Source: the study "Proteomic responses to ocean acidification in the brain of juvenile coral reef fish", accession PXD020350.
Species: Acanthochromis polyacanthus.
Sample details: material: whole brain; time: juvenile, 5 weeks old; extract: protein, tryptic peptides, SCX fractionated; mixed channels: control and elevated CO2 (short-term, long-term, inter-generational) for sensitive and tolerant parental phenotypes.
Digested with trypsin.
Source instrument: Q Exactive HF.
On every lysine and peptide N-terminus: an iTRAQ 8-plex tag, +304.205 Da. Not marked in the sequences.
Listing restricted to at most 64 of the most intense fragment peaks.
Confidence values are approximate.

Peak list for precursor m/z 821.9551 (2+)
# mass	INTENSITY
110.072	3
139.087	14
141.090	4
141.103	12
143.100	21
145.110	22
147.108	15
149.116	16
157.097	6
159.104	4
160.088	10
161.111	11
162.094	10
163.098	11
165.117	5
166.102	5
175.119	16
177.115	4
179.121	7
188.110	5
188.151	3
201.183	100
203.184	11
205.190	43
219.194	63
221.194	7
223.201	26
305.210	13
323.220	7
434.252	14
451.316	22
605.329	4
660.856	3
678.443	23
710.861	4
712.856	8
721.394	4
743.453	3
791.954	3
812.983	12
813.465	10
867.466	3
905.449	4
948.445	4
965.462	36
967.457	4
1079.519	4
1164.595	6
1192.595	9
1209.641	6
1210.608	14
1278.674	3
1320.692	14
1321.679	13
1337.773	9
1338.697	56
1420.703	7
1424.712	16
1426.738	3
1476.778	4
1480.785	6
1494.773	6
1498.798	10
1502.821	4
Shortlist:
1. EMREDGGLK, 0.99
Mods: only the fixed ones; Elemental formula: C55[13C]14H119N19[15N]2O22S; Precursor mass error: -0.8 ppm; Matched intensity: 17%; Bond coverage: 4 of 8; Species: Acanthochromis polyacanthus; Measured neutral mass: 1641.896 Da; Order not fixed by the main ion series: M2-R3, E4-D5, G6-L8
Peak annotations:
tag ion	305.21
b1	434.25
y1	451.32
y8++	605.33
y4	678.44
b3	721.39
b5-NH3	948.45
b5	965.46
a8	1164.60
b8	1192.60
y8	1209.64